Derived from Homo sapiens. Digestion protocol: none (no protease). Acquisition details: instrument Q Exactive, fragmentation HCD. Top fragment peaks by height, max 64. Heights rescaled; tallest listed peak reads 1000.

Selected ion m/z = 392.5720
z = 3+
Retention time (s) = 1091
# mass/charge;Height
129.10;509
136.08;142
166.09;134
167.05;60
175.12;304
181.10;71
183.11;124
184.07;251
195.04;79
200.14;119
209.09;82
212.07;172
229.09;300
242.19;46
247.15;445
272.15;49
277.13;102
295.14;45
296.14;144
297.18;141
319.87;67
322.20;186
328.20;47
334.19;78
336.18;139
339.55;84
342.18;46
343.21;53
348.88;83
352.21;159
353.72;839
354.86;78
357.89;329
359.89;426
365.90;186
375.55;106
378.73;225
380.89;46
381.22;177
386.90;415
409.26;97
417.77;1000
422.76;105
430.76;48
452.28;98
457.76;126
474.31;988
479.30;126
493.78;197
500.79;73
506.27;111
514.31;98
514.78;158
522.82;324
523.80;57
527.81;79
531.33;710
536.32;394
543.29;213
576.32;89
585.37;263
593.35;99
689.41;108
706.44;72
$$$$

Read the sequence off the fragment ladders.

Precursor m/z 392.5720 at 3+ works out to 1174.694 Da neutral mass.

From the C-terminus, the y series, with water plus one proton (19.018) as its origin:
y1 175.12: +156.10 = R
y 593.35: +418.23 = a gap that this step does not resolve
y 706.44: +113.09 = L/I
From the final y ion to the full peptide (MH+): 469.26 = a gap that this step does not resolve

b ladder (N-terminus first), start = proton (1.007):
b2 229.09: +228.08 = a gap (could be M + P, or N + N, in either order)
b3 342.18: +113.09 = L/I

b 342.18 plus y 706.44 differs from the neutral mass plus two protons by 128.09 = K

Reading, N- to C-terminus: [gap 228.08]LKL[gap 418.23]R (unresolved stretches are given as masses). I and L are not distinguished.

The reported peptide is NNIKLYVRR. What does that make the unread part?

The gap of 228.08 is NN, calculated 228.086.
The gap of 418.23 is YVR, calculated 418.233.
Whole peptide: calculated 1174.693 Da, measured 1174.694.

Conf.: 99%
Annotation:
ion	m/z
y1	175.12
y4	593.35
y4(2+)	297.18
y5	706.44
y5(2+)	353.72
y6(2+)	417.77
y7(2+)	474.31
y8(2+)	531.33
b2	229.09
b3	342.18
y4-17	576.32
y5-17	689.41
y6-17(2+)	409.26
y8-17(2+)	522.82
b2-17	212.07
precursor-17(3+)	386.90
int. IK	242.19
imm Y	136.08